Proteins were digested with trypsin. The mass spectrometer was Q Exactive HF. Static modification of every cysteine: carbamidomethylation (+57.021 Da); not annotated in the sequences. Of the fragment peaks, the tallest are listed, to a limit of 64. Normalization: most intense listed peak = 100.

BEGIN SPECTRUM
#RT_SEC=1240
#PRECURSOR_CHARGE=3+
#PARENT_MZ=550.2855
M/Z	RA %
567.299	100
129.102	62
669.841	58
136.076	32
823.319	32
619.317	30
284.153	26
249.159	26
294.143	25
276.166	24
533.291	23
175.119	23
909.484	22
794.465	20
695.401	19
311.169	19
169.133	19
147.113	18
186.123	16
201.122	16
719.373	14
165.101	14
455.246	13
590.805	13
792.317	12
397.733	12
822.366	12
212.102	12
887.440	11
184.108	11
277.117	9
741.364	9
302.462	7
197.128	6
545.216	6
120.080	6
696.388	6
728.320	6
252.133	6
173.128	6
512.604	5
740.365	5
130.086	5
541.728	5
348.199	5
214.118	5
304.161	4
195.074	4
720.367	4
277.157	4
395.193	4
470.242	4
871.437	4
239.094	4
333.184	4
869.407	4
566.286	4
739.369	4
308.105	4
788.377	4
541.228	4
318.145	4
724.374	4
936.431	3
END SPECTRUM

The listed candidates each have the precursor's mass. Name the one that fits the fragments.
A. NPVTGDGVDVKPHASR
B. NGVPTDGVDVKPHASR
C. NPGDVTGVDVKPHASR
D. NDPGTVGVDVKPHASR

A: NPVTGDGVDVKPHASR.

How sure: secure
Labelled peaks: {"int PV-CO": 169.13, "int VT-CO": 173.13, "y1": 175.12, "a2": 184.11, "b2-NH3": 195.07, "int PV": 197.13, "int VT": 201.12, "b2": 212.10, "y5^2": 284.15, "b3-NH3": 294.14, "b3": 311.17, "y3": 333.18, "y6^2": 348.20, "b4-NH3": 395.19, "y7^2": 397.73, "y8^2": 455.25, "y4": 470.24, "y10^2": 533.29, "y5": 567.30, "y11^2": 590.81, "y12^2": 619.32, "y13^2": 669.84, "y6": 695.40, "y14^2": 719.37, "b8": 740.37, "y7": 794.47, "y8": 909.48, "b10-H2O": 936.43}